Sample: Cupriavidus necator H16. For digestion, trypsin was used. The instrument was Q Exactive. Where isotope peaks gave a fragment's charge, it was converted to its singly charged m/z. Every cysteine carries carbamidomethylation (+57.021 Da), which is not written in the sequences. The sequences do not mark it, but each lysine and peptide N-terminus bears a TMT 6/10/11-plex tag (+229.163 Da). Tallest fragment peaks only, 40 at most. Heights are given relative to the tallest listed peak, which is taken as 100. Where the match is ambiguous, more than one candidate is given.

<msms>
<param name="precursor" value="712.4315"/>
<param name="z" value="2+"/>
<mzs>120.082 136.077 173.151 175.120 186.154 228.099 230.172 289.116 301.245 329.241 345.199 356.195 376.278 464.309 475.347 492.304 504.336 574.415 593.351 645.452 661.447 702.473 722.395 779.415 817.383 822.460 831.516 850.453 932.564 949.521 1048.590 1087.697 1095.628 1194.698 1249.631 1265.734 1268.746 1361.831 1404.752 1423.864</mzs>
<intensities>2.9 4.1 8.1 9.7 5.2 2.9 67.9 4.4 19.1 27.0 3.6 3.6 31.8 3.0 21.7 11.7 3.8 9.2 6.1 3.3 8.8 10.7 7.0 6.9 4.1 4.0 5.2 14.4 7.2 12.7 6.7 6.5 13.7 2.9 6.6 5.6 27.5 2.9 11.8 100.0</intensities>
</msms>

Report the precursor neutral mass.
First m/z − 1.00728, then × 2: 1422.848 Da.

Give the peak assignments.
136.077,Y immonium
230.172,intact tag
301.245,a1
329.241,b1
376.278,y1
464.309,a2
475.347,y2
492.304,b2
574.415,y3
593.351,b3
645.452,y4
702.473,y5
722.395,b4
779.415,b5
822.460,a6
831.516,y6
850.453,b6
932.564,y7
949.521,b7
1048.590,b8
1095.628,y8
1423.864,parent

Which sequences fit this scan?
VYTEGAVVK, probability 99%

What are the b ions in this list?
b1, b2, b3, b4, b5, b6, b7 and b8.

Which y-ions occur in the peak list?
y1, y2, y3, y4, y5, y6, y7 and y8.